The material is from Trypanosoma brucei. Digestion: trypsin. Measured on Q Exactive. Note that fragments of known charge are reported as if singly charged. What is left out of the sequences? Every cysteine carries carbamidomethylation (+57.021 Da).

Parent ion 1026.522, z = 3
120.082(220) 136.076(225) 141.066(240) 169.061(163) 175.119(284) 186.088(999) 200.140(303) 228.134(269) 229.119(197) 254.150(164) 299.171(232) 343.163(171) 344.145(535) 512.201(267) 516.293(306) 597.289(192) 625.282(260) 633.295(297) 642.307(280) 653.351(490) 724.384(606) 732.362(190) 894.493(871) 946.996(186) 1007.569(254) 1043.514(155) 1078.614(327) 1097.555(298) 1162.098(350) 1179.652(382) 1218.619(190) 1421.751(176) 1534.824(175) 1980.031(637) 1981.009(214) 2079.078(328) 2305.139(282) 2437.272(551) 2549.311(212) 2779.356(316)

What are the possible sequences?
1. ANLDDLLEDVSTEQLNQTALGLAHNLNR [very high]

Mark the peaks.
175.12 is y1; 516.29 is y4; 653.35 is y5; 724.38 is y6; 894.49 is y8; 1007.57 is y9; 1078.61 is y10; 1179.65 is y11; 1421.75 is y13; 1534.82 is y14; 947.00 is y17^2; 1980.03 is y18; 2079.08 is y19; 1097.56 is y20^2; 1162.10 is y21^2; 1218.62 is y22^2; 2549.31 is y23; 2779.36 is y25; 186.09 is b2; 299.17 is b3; 642.31 is b6; 2305.14 is y21-18; 169.06 is b2-17; 512.20 is b5-17; 625.28 is b6-17; 200.14 is internal NL-28; 228.13 is internal NL; 229.12 is internal LD; 343.16 is internal NLD; 344.15 is internal LDD

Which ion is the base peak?
You are looking at b2 at m/z 186.088, which corresponds to the first 2 residues (AN), charge 1+.